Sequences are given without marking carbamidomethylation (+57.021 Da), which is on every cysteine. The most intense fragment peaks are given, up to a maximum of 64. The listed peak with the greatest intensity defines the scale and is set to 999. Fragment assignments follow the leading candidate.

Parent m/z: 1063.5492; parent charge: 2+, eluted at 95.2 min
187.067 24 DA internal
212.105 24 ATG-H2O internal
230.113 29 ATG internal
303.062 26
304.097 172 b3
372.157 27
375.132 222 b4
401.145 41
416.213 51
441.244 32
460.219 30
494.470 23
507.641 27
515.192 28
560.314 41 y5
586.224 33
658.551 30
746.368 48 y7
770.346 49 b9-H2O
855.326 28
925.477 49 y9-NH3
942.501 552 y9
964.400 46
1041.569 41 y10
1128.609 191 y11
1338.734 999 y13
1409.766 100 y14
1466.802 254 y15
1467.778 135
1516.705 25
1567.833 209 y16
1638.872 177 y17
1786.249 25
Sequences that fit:
1) GMDAIATGAPISVPVGENTLGR, very high
Modifications: none
Elemental formula: C90H152N26O31S
Theoretical neutral mass: 2125.0838 Da
Precursor error: +0.0 ppm
Explained intensity: 84%
Bond coverage: 12 of 21
Stretches of unproven order: G1-D3, P10-I11, P14-V15, G16-E17, N18-R22

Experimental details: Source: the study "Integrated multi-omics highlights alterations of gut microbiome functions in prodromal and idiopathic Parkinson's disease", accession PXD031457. Cleaved with trypsin. The instrument in this experiment was Q Exactive HF.